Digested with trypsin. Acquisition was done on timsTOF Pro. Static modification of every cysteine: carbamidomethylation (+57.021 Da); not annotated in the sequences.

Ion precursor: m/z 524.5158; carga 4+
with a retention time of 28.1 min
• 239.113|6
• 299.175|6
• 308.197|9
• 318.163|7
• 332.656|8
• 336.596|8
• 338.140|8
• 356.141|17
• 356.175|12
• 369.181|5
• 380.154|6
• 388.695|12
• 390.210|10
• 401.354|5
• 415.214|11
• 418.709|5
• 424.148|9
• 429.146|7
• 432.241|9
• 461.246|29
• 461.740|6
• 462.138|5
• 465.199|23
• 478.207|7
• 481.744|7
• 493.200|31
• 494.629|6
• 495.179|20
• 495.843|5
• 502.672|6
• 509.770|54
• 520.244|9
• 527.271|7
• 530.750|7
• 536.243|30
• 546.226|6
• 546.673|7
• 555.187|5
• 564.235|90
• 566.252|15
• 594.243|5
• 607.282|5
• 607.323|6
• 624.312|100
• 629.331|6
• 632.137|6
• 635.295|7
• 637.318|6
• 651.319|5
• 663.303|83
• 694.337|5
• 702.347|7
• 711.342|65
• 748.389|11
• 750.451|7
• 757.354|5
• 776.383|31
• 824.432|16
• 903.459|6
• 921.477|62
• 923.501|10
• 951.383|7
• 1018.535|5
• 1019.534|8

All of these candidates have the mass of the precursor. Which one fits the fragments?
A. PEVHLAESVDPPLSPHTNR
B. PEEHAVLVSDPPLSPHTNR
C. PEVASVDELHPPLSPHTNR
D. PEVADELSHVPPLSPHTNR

Answer B: PEEHAVLVSDPPLSPHTNR. Matched ions (b and y): 13 for A, 17 for B, 10 for C and 10 for D.

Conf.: high, 99%
Fragment matches:
ion	m/z
y5	624.31
b5	564.24
b6	663.30
y6	711.34
y8	921.48
y9(2+)	509.77
b4	493.20
b7	776.38
a5	536.24
y8(2+)	461.25
b3	356.14
y7	824.43
y6(2+)	356.18
b7(2+)	388.70
a7	748.39
int. LVSD	415.21
y3	390.21
int. EHA	338.14
b9(2+)	481.74
y4	527.27
int. PPLSPH	629.33
int. HT	239.11
y8-H2O	903.46
b5-H2O	546.23
y9	1018.54
y5-NH3	607.28
y12-H2O(2+)	651.32